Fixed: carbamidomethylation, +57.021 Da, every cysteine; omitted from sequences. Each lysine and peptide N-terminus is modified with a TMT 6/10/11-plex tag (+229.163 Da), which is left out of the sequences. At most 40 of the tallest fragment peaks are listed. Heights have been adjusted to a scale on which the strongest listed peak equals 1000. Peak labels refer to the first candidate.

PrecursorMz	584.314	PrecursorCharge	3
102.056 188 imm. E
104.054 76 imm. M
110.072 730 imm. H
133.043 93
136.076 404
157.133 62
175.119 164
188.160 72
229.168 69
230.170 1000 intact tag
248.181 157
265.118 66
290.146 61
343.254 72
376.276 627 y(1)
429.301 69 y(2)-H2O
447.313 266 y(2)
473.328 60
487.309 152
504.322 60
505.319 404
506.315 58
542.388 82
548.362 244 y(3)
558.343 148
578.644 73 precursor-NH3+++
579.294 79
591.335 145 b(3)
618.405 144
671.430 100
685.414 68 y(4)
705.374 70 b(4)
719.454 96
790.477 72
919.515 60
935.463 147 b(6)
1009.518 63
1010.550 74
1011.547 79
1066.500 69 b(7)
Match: FVDNTEMHTAK 0.99
PTMs: only the fixed ones
Elemental formula: C71[13C]8H125N17[15N]2O23S
Matched intensity: 56%
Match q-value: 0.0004
Measured neutral mass: 1749.920 Da
Order not fixed by the main ion series: F1-D3, T5-E6

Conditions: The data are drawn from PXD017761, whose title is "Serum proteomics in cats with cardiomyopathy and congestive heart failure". The sample is from Felis catus. The peptides result from digestion with trypsin. Acquisition was done on Q Exactive.